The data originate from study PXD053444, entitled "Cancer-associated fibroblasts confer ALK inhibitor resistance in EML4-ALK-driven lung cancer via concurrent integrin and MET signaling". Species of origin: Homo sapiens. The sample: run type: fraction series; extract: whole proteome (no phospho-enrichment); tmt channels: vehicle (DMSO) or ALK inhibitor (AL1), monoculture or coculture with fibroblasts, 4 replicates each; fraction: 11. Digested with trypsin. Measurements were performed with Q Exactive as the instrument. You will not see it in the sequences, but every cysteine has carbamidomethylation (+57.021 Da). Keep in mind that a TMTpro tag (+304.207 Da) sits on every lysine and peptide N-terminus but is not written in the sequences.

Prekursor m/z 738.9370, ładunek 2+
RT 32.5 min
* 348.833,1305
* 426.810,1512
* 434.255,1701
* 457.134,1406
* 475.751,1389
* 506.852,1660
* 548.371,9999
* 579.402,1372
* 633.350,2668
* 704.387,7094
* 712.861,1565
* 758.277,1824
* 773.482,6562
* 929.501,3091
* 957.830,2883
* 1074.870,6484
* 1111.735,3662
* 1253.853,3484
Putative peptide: EGAAAPQPK [0.99]
Mods: only the fixed ones
Chemical formula: C53[13C]14H111N13[15N]4O19
Monoisotopic mass: 1475.8593 Da
Share of listed intensity explained: 52%
Backbone bonds with an ion: 4 of 8
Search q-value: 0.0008
Taxon: Homo sapiens
Measured neutral mass: 1475.859 Da
Residues whose order the peaks leave open: G2-A4, P6-Q7, P8-K9
Fragment matches:
434.255 → b1+
548.371 → y2+
633.350 → b4+
704.387 → b5+
773.482 → y4+
929.501 → b7+